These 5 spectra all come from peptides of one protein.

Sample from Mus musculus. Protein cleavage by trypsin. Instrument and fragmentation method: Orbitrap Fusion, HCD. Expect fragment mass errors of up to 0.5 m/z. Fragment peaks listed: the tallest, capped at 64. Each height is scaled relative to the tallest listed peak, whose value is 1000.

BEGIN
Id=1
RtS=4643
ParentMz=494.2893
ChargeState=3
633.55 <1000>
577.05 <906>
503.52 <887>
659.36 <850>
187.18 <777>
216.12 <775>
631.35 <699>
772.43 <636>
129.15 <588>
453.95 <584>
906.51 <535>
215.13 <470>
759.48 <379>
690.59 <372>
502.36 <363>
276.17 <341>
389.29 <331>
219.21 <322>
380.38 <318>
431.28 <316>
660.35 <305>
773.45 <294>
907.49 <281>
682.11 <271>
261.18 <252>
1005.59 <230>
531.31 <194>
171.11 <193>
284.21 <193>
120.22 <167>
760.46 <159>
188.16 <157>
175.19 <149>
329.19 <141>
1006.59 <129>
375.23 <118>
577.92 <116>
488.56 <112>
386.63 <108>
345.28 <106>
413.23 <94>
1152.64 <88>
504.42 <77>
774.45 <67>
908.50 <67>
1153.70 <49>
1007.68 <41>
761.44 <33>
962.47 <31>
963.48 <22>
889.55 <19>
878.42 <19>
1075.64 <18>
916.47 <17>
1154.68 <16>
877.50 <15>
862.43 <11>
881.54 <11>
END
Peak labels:
immonium F: 120.22
y1: 175.19
b2: 216.12
y2: 276.17
b3: 329.19
y6++: 380.38
y3: 389.29
y7++: 453.95
prec-H2O+++: 488.56
y4: 502.36
y8++: 503.52
y9++: 577.05
y5: 631.35
y10++: 633.55
y11++: 690.59
y6: 759.48
y6 M+1: 760.46
y7: 906.51
y7 M+1: 907.49
b8-NH3: 962.47
b8-NH3 M+1: 963.48
y8: 1005.59
y8 M+1: 1006.59
y9: 1152.64
y9 M+1: 1153.70
Suggested sequence: TNLFVFKELLTR
P(correct): 99%

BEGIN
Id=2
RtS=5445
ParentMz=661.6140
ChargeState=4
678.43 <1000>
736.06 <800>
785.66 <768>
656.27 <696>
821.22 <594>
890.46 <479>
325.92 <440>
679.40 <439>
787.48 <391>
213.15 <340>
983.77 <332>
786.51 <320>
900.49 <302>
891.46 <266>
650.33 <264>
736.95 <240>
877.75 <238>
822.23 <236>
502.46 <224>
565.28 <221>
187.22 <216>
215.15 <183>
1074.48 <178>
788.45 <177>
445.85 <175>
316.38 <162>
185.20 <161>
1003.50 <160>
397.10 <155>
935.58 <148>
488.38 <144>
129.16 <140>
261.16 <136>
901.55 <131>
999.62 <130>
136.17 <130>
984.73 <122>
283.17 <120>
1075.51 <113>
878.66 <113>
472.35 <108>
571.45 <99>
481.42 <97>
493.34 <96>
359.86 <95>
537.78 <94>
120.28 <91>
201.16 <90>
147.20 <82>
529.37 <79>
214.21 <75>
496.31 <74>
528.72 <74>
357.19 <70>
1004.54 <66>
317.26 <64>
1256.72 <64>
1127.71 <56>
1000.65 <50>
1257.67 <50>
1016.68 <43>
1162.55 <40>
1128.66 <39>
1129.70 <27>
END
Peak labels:
y1-H2O: 129.16
immonium Y: 136.17
y1: 147.20
y2: 261.16
b5++: 283.17
b8++: 445.85
y4: 488.38
b9++: 502.46
b10++: 537.78
b5: 565.28
a6 or y18-H2O+++: 650.33
y18+++: 656.27
y12++ or b6: 678.43
y13++: 736.06
y14++: 785.66
y7: 787.48
y7 M+1: 788.45
y15++: 821.22
y16++: 877.75
b8: 890.46
b8 M+1: 891.46
y8: 900.49
y8 M+1: 901.55
y18++: 983.77
y9: 999.62
y9 M+1: 1000.65
b9: 1003.50
b9 M+1: 1004.54
b10: 1074.48
b10 M+1: 1075.51
y10: 1127.71
y10 M+1: 1128.66
y11: 1256.72
y11 M+1: 1257.67
Suggested sequence: ASRYSIPDLAVDVEQVIGLEKVNK
P(correct): 99%

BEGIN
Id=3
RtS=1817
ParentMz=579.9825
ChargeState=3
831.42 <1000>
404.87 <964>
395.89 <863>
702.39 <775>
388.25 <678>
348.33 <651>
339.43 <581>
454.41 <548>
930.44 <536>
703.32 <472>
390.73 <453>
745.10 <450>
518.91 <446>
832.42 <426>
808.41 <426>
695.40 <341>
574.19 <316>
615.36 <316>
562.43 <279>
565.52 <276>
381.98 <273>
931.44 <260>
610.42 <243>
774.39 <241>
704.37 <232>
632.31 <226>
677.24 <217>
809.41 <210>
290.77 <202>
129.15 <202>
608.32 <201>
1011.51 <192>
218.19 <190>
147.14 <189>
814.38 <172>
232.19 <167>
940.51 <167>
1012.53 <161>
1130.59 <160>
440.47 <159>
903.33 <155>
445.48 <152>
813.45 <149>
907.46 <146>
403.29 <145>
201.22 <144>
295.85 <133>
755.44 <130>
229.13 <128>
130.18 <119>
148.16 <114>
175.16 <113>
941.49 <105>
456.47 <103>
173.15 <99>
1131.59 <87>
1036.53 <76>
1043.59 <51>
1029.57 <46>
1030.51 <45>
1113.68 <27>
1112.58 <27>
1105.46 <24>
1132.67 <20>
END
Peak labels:
y1: 175.16
y2: 232.19
b6++: 348.33
y4: 388.25
b7++: 404.87
b8++: 454.41
b9++: 518.91
b10++: 562.43
prec-H2O+++: 574.19
b5: 608.32
b11-H2O++: 610.42
y6: 615.36
b6: 695.40
y7: 702.39
b14-H2O++: 745.10
b7: 808.41
b7 M+1: 809.41
y8-H2O: 813.45
y8-NH3: 814.38
y8: 831.42
y8 M+1: 832.42
b8: 907.46
y9: 930.44
y9 M+1: 931.44
b9: 1036.53
y10: 1043.59
b10-H2O: 1105.46
y11-H2O: 1112.58
y11-NH3: 1113.68
y11: 1130.59
y11 M+1: 1131.59
Suggested sequence: QRHSVSIVESNLGVGR
P(correct): 99%

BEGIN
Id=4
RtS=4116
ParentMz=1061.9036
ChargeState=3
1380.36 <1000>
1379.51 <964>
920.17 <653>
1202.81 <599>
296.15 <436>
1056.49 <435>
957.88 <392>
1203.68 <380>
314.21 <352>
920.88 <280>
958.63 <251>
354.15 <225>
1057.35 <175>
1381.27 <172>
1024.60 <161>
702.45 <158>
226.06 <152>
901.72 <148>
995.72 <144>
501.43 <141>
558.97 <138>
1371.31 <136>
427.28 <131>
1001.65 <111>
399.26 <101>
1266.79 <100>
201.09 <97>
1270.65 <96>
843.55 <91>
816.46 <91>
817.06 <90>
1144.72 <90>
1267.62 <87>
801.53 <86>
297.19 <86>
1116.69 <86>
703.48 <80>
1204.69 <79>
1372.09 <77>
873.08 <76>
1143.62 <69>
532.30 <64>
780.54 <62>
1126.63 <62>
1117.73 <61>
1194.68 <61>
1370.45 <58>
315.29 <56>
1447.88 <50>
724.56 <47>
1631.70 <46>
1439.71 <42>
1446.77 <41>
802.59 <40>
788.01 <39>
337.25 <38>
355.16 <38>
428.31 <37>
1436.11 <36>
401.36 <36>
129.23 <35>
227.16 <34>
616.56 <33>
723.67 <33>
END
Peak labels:
y1-H2O: 129.23
b2: 201.09
b3-H2O: 296.15
b3: 314.21
a4: 399.26
y7++: 401.36
b4: 427.28
b4 M+1: 428.31
y9++: 501.43
y4: 532.30
y10++: 558.97
y11++: 616.56
y6: 702.45
y6 M+1: 703.48
b7: 780.54
y14++: 788.01
y7: 801.53
y7 M+1: 802.59
y15++: 816.46
y16++: 873.08
y17++: 901.72
y25+++: 920.17
y18++ or y26+++: 957.88
y9: 1001.65
y28+++: 1024.60
y10: 1116.69
y10 M+1: 1117.73
y22++: 1202.81
y23++: 1266.79
b24++: 1270.65
y25-H2O++: 1370.45
y25++: 1379.51
y26++: 1436.11
b13: 1439.71
y13: 1446.77
y15: 1631.70
Suggested sequence: ISILPQKPYNDIGIGQSQDDSIVGLRQTK
P(correct): 99%

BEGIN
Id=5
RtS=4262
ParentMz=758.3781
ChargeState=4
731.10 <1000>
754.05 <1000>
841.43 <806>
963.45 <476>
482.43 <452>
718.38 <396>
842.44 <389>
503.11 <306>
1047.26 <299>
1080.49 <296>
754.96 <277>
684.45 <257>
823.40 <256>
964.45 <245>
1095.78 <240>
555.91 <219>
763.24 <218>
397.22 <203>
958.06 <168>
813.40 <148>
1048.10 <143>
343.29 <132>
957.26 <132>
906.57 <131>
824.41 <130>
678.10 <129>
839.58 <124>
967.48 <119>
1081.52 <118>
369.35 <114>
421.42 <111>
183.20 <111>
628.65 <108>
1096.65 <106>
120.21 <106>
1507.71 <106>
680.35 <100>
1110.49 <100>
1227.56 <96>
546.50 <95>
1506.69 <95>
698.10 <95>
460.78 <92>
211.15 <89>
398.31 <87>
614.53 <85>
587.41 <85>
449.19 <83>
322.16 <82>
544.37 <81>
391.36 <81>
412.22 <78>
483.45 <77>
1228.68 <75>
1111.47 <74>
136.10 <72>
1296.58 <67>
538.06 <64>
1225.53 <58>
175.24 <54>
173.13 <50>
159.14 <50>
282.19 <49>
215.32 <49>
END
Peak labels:
immonium F: 120.21
y1: 175.24
b5++: 322.16
y3: 343.29
y7++: 369.35
b7++ or a3: 421.42
b3: 449.19
y9++: 482.43
y14+++: 503.11
y10++: 555.91
b11++: 628.65
b12++: 678.10
y6: 680.35
y21+++: 731.10
b14++: 763.24
a7: 813.40
b7-H2O or y24-H2O+++: 823.40
b7: 841.43
b7 M+1: 842.44
y9: 963.45
y9 M+1: 964.45
y20++: 1047.26
y21++: 1095.78
y10: 1110.49
y10 M+1: 1111.47
y11: 1225.53
a11: 1227.56
y12: 1296.58
y14: 1506.69
Suggested sequence: YREPPPTPPGYVGIPIADFPEGPCHPAR
P(correct): 99%

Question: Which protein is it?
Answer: Rap guanine nucleotide exchange factor 2 (Rapgef2, Q8CHG7).

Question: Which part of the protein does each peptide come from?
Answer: TNLFVFKELLTR (465-476), ASRYSIPDLAVDVEQVIGLEKVNK (497-520), ISILPQKPYNDIGIGQSQDDSIVGLRQTK (542-570), QRHSVSIVESNLGVGR (1172-1187), YREPPPTPPGYVGIPIADFPEGPCHPAR (1395-1422).

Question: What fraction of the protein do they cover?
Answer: 7% of the sequence (109 out of 1496 residues).